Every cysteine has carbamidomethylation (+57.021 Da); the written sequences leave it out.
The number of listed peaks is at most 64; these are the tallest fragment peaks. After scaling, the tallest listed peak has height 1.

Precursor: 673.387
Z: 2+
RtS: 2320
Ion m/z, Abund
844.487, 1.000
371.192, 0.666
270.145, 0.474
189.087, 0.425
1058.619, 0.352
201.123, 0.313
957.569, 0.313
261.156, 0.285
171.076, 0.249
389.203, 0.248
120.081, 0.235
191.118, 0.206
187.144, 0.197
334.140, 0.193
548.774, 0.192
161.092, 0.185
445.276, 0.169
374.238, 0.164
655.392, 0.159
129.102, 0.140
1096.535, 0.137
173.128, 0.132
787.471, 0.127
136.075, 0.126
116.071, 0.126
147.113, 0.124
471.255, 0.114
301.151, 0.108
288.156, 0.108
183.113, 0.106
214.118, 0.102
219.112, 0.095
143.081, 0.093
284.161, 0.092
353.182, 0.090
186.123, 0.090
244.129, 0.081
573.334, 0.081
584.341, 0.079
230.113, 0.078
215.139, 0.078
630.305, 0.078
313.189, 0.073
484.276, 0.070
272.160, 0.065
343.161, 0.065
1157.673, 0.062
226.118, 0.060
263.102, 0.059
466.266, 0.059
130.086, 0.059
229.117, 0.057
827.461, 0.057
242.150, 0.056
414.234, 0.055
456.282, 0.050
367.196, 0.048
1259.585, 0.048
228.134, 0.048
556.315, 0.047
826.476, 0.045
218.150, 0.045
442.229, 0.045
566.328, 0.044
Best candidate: STVTIGLTQALNK (prob. 99%)
Mods: none
Molecular formula: C58H104N16O20
Intensity explained: 69%
Bonds covered: 10 of 12
Stretches of unproven order: S1-T2, L7-T8
Peak labels: 147.113 y1+; 261.156 y2+; 374.238 y3+; 445.276 y4+; 573.334 y5+; 787.471 y7+; 844.487 y8+; 957.569 y9+; 1058.619 y10+; 189.087 b2+; 288.156 b3+; 389.203 b4+; 129.102 y1-H2O+; 130.086 y1-NH3+; 244.129 y2-NH3+; 826.476 y8-H2O+; 827.461 y8-NH3+; 414.234 y8-NH3++; 171.076 b2-H2O+; 270.145 b3-H2O+; 371.192 b4-H2O+; 484.276 b5-H2O+; 161.092 a2+; 173.128 internal TV-CO; 183.113 internal TV-H2O; 187.144 internal TI-CO; 201.123 internal TV; 215.139 internal TI; 228.134 internal LN; 230.113 internal TQ; 272.160 internal TIG; 301.151 internal TQA; 313.189 internal QAL

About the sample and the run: The peptides come from proteins digested with trypsin. Instrument and fragmentation method: Q Exactive HF, HCD.